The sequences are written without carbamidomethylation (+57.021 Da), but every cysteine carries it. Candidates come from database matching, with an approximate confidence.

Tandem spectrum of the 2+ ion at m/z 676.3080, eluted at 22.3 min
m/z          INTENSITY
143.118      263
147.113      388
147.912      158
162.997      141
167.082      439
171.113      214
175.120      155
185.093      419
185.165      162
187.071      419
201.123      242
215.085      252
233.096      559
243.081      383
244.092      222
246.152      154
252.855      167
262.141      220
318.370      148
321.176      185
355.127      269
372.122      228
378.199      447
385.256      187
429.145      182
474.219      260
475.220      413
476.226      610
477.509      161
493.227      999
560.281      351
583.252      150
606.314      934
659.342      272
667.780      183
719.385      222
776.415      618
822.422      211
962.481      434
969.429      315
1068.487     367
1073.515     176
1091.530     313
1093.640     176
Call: EMEGEGILN(deam)GSSK (99%)
Modifications: deamidation on N9 | Calculated monoisotopic mass: 1350.5973 Da | Error: +3.1 ppm | Bonds covered: 9 of 12 | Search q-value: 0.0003 | Precursor neutral mass: 1350.601 Da
Fragment annotation: y1 at 147.113 | y3 at 321.176 | y4 at 378.199 | y5 at 493.227 | y6 at 606.314 | y7 at 719.385 | y8 at 776.415 | y10 at 962.481 | y11 at 1091.530 | y5-18 at 475.220 | y11-18 at 1073.515 | b2-18 at 243.081 | b3-18 at 372.122 | b4-18 at 429.145 | a2 at 233.096 | internal GI-28 at 143.118 | internal GI at 171.113 | internal EG at 187.071 | internal GEG at 244.092

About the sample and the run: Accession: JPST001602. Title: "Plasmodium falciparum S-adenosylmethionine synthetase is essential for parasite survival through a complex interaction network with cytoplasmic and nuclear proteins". Sample conditions: organism: Plasmodium falciparum; strain: NF54; extract: streptavidin pull-down of biotinylated proteins; method: nanoLC-MS/MS Orbitrap Exploris 480 DDA positive mode. Digestion of the proteins employed trypsin. Precursors were fragmented using HCD.